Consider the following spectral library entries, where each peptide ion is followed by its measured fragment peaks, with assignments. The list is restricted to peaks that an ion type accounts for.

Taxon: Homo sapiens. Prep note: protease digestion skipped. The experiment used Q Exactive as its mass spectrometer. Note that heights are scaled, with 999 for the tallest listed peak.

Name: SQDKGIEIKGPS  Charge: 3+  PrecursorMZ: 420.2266
productMz 102.056, intensity 361, assignment immonium E
productMz 203.103, intensity 716, assignment y2+
productMz 216.099, intensity 325, assignment b2+
productMz 242.114, intensity 312, assignment y3-H2O+
productMz 260.125, intensity 627, assignment y3+
productMz 300.157, intensity 417, assignment internal GIE
productMz 388.220, intensity 999, assignment y4+
productMz 501.307, intensity 488, assignment y5+
productMz 612.340, intensity 304, assignment y6-H2O+
productMz 800.454, intensity 498, assignment y8+
productMz 928.551, intensity 382, assignment y9+
productMz 1154.612, intensity 452, assignment y11-NH3+
Probability correct: 0.99

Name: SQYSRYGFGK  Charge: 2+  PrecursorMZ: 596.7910
productMz 84.045, intensity 132, assignment immonium Q-NH3
productMz 84.081, intensity 353, assignment immonium K-NH3
productMz 120.081, intensity 219, assignment immonium F
productMz 129.102, intensity 434, assignment y1-H2O+
productMz 130.086, intensity 125, assignment y1-NH3+
productMz 136.076, intensity 189, assignment immonium Y
productMz 147.113, intensity 128, assignment y1+
productMz 186.124, intensity 90, assignment y2-H2O+
productMz 199.071, intensity 79, assignment b2-NH3+
productMz 204.134, intensity 205, assignment y2+
productMz 216.098, intensity 390, assignment b2+
productMz 814.420, intensity 407, assignment y7+
productMz 842.377, intensity 111, assignment b7+
productMz 959.473, intensity 89, assignment y8-H2O+
productMz 960.462, intensity 126, assignment y8-NH3+
productMz 961.450, intensity 301, assignment a8+
productMz 977.484, intensity 999, assignment y8+
productMz 989.451, intensity 108, assignment b8+
productMz 1046.469, intensity 96, assignment b9+
productMz 1088.514, intensity 165, assignment y9-NH3+
Probability correct: 0.99

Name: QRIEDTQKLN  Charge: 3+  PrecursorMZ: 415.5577
productMz 87.056, intensity 223, assignment immonium N
productMz 88.040, intensity 334, assignment immonium D
productMz 102.055, intensity 513, assignment immonium E
productMz 133.061, intensity 799, assignment y1+
productMz 268.140, intensity 999, assignment b2-NH3+
productMz 285.167, intensity 461, assignment b2+
productMz 370.247, intensity 254, assignment internal QKL
productMz 381.225, intensity 618, assignment b3-NH3+
productMz 485.274, intensity 517, assignment y4-NH3+
productMz 502.300, intensity 221, assignment y4+
productMz 510.267, intensity 641, assignment b4-NH3+
productMz 527.295, intensity 376, assignment b4+
productMz 586.322, intensity 225, assignment y5-NH3+
productMz 624.311, intensity 419, assignment b5-H2O+
productMz 625.294, intensity 968, assignment b5-NH3+
productMz 642.321, intensity 934, assignment b5+
productMz 725.356, intensity 193, assignment b6-H2O+
productMz 726.347, intensity 200, assignment b6-NH3+
productMz 854.404, intensity 446, assignment b7-NH3+
productMz 982.493, intensity 181, assignment b8-NH3+
Probability correct: 0.99

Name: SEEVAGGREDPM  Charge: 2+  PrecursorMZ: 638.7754
productMz 102.056, intensity 182, assignment immonium E
productMz 189.087, intensity 465, assignment a2+
productMz 199.072, intensity 76, assignment b2-H2O+
productMz 217.082, intensity 764, assignment b2+
productMz 241.082, intensity 77, assignment internal EE-H2O
productMz 247.111, intensity 276, assignment y2+
productMz 259.093, intensity 89, assignment internal EE
productMz 346.125, intensity 530, assignment b3+
productMz 586.259, intensity 620, assignment y11-H2O++
productMz 704.304, intensity 111, assignment y6+
productMz 761.326, intensity 619, assignment y7+
productMz 832.363, intensity 999, assignment y8+
productMz 931.432, intensity 360, assignment y9+
productMz 1030.445, intensity 286, assignment b10+
productMz 1060.476, intensity 211, assignment y10+
Probability correct: 0.99